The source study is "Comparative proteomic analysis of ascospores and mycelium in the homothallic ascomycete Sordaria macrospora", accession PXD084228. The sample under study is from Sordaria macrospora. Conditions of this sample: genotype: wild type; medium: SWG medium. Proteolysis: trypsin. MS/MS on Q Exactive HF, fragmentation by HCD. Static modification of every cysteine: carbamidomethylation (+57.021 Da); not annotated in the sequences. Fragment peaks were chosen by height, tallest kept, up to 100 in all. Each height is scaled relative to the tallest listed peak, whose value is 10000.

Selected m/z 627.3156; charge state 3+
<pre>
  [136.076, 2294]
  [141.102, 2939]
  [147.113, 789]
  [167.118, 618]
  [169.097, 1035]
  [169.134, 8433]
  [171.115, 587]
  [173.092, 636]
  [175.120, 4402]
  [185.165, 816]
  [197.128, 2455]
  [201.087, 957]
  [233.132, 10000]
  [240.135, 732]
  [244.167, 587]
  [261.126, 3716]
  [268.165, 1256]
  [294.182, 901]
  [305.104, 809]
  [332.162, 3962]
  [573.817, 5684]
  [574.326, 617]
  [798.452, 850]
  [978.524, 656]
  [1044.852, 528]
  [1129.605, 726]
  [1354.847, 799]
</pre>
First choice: M[Oxidation]LAEASDPAYLEEIRR (confidence 90%)
Chemical formula: C80H130N22O28S | Monoisotopic mass: 1878.9146 Da | Precursor mass error: +5.5 ppm | Matched intensity: 72% | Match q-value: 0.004 | Organism: Sordaria macrospora | Residues whose order the peaks leave open: M1-L2, E4-D7, P8-A9, Y10-R15
Fragment ions: 175.120 -> y1, 978.524 -> y7, 573.817 -> y9^2, 261.126 -> b2, 332.162 -> b3, 798.452 -> y6-NH3, 1129.605 -> y9-NH3, 197.128 -> b2-CH4SO, 268.165 -> b3-CH4SO, 233.132 -> a2, 141.102 -> internal-PA-CO, 169.097 -> internal-PA, 173.092 -> internal-AE-CO, 201.087 -> internal-AE, 136.076 -> imm. Y